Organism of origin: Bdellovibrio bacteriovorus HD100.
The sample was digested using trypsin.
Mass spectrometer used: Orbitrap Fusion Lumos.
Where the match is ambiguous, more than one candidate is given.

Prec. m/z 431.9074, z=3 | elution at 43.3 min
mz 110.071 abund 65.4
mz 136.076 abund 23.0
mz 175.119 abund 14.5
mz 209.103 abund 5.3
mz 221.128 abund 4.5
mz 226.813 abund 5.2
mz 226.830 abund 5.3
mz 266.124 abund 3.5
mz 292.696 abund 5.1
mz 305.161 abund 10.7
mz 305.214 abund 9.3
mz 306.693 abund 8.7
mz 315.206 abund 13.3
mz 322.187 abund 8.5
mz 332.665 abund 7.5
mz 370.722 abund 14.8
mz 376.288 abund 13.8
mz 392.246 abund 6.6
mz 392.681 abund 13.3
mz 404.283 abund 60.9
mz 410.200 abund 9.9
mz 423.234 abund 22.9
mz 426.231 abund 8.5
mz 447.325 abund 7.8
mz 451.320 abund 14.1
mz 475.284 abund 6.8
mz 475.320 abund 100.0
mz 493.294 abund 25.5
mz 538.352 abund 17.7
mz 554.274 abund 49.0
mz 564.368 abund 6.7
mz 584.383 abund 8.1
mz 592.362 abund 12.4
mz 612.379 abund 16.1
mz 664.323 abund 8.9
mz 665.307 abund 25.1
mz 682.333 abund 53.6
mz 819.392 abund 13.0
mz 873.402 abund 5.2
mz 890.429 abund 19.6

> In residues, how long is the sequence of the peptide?
Number of residues: 8.

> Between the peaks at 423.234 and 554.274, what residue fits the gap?
Observed difference: 131.040. Matching residue: methionine (M). Residue mass: 131.040.

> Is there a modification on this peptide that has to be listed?
Yes, it bears a TMTpro tag on the N-terminus.

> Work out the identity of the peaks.
110.071: H immonium
175.119: y1
209.103: AH internal
266.124: HQ internal
305.161: y2-NH3
305.214: intact tag
306.693: b3^2
322.187: y2
332.665: y5-H2O^2
370.722: b4^2
376.288: a1
404.283: b1
410.200: y6^2
423.234: y3
426.231: parent-NH3^3
447.325: a2
475.320: b2
554.274: y4
584.383: a3
612.379: b3
664.323: y5-H2O
665.307: y5-NH3
682.333: y5
819.392: y6
873.402: y7-NH3
890.429: y7

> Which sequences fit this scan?
[TMTpro]-VAHQMTFR (very strong, 99%)

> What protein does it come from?
GTPase Der (engA, Q6MLR3), residues 352 to 359.